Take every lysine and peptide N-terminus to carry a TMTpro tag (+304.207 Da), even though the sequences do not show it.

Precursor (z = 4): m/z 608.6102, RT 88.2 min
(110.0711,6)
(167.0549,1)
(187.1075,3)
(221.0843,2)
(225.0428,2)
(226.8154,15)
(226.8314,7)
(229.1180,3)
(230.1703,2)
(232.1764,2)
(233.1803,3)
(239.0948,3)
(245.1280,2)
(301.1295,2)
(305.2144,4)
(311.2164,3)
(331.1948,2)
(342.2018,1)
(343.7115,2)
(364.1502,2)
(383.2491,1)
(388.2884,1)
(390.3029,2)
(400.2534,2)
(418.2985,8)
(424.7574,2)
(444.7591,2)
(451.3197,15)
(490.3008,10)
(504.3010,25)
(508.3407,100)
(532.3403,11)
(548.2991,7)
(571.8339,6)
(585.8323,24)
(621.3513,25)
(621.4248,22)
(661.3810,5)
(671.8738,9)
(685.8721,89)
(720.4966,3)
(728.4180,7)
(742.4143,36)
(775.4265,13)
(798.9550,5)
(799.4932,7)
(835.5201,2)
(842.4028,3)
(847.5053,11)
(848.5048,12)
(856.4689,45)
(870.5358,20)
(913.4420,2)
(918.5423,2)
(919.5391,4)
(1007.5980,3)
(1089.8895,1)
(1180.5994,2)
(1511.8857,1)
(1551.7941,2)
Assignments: {"110.07": "imm H", "229.12": "int. ID", "301.13": "int. HY", "305.21": "intact tag", "311.22": "y3 2+", "342.20": "int. IID", "364.15": "int. YAE", "390.30": "a1", "418.30": "b1", "451.32": "y1", "504.30": "b7 2+", "508.34": "y2", "532.34": "b2", "585.83": "b8 2+", "621.35": "b9 2+", "621.42": "y3", "685.87": "b10 2+", "720.50": "y4", "742.41": "b11 2+", "798.96": "b12 2+", "799.49": "b5", "835.52": "y5", "856.47": "b13 2+", "870.54": "b6", "1007.60": "b7"}
Likeliest peptide: INPGLAHYAEIIDVLGK
Chance of being right: 99%
Other candidates: -
Modified residues: only the fixed ones | Calculated monoisotopic mass: 2430.4132 Da | Mass error: -0.6 ppm | Matched intensity: 76% | Bond coverage: 14 of 16 | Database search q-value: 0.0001 | Order taken from the database: P3-L5

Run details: Enzymatic digestion was performed using trypsin. Acquired on Orbitrap Fusion Lumos.